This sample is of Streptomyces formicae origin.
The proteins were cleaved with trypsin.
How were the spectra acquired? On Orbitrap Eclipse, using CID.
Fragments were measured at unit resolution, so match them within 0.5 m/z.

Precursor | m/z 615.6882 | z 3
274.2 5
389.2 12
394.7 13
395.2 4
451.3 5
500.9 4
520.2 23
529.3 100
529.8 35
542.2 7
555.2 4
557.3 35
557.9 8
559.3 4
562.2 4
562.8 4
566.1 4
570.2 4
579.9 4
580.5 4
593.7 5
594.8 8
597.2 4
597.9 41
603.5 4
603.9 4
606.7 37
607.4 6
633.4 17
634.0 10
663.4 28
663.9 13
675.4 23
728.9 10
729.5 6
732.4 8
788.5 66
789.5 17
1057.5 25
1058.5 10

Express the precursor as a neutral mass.
The m/z less the proton mass (1.00728), all multiplied by 3, is 1844.043 Da.

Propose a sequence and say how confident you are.
(+304.21)-AADLLPDIVLMDVR
Est. probability: 99%

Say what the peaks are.
529.3	y9++
788.5	b5+
597.9	b9-H2O++
606.7	b9++
557.3	b8++
663.4	b10++
1057.5	y9+
520.2	y4+
675.4	b4+
633.4	y5+
789.5	b5+ isotope
394.7	b5++
389.2	y3+
728.9	b11++
1058.5	y9+ isotope
732.4	y6+
274.2	y2+
562.2	b3+
500.9	b7++

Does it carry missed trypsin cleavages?
None.